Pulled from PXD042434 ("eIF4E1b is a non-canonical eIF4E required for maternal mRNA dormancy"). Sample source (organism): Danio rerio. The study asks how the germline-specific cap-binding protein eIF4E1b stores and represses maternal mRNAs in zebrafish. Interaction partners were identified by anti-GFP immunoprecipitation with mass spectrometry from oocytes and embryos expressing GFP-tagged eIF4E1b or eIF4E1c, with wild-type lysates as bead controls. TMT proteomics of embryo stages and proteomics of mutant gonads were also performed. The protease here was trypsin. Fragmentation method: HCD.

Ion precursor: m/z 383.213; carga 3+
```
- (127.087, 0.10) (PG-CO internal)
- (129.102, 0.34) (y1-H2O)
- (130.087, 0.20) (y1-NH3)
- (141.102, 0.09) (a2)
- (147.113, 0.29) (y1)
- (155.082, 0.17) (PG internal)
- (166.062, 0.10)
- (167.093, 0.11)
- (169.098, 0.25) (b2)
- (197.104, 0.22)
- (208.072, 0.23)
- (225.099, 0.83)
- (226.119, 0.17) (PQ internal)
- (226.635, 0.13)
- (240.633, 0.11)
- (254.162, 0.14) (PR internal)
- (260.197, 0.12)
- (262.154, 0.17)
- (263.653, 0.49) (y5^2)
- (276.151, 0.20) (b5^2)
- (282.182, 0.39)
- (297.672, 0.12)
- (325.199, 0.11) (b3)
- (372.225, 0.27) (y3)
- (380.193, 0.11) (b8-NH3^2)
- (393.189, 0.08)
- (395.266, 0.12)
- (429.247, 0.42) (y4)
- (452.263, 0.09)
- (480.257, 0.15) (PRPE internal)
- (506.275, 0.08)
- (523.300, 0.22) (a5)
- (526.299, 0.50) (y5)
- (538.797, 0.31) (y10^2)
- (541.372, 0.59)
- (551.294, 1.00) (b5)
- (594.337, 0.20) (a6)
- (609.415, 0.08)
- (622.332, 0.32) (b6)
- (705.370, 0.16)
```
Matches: {"APRPEAPGPQK": 0.99}
Elemental formula: C50H82N16O15
Backbone bonds with an ion: 8 of 10
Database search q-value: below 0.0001
From protein: Ribosome biogenesis protein BRX1 homolog (bxdc2, A0A0R4IBJ2)
Location: 351-361
Organism: Danio rerio
Observed mass: 1146.617 Da
Stretches of unproven order: P4-E5, P9-Q10